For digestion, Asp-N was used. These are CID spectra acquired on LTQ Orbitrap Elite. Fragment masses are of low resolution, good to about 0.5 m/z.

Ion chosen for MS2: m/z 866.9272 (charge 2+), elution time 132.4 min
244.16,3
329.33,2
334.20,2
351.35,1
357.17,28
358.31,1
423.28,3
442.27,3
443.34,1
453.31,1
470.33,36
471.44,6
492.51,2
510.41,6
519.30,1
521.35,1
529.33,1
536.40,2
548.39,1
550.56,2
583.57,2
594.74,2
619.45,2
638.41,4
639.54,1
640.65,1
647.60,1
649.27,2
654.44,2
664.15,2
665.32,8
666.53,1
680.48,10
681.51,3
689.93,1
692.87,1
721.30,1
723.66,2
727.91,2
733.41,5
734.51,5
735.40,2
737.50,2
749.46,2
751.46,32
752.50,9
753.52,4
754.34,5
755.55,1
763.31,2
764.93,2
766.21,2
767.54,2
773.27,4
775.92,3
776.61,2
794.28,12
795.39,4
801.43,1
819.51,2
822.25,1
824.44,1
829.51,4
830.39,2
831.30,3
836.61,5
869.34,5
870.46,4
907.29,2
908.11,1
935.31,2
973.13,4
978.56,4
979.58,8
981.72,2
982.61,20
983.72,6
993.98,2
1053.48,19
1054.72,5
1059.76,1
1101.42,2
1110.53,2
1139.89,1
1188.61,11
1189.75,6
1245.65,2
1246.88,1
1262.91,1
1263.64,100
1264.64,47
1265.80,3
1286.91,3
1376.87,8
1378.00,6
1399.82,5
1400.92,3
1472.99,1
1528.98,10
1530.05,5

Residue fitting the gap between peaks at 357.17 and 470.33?
The observed gap, 113.16, agrees with the residue mass of leucine or isoleucine (L/I), 113.08.

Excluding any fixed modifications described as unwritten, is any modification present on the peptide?
The answer is yes: carbamidomethylation on C10.

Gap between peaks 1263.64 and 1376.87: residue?
gap=113.23; residue=leucine or isoleucine (L/I); residue mass=113.08

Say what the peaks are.
- b2, 244.16
- b3, 357.17
- b3 iso1, 358.31
- a4, 442.27
- b4, 470.33
- b4 iso1, 471.44
- b6, 680.48
- b6 iso1, 681.51
- b7-18, 733.41
- b7, 751.46
- b7 iso1, 752.50
- y6, 754.34
- a8, 836.61
- y7, 869.34
- b9, 979.58
- y8, 982.61
- y8 iso1, 983.72
- y9, 1053.48
- y11-18, 1245.65
- y11, 1263.64
- y11 iso1, 1264.64
- y12, 1376.87
- y12 iso1, 1378.00
- b12, 1399.82
- b12 iso1, 1400.92
- b13, 1528.98
- b13 iso1, 1530.05

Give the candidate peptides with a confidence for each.
  DQIIPLAIDC[+57.0215]FLEEG 99%

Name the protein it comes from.
Putative nucleosome assembly protein C2D10.11C (SPBC2D10.11c, P78920), residues 328 to 342.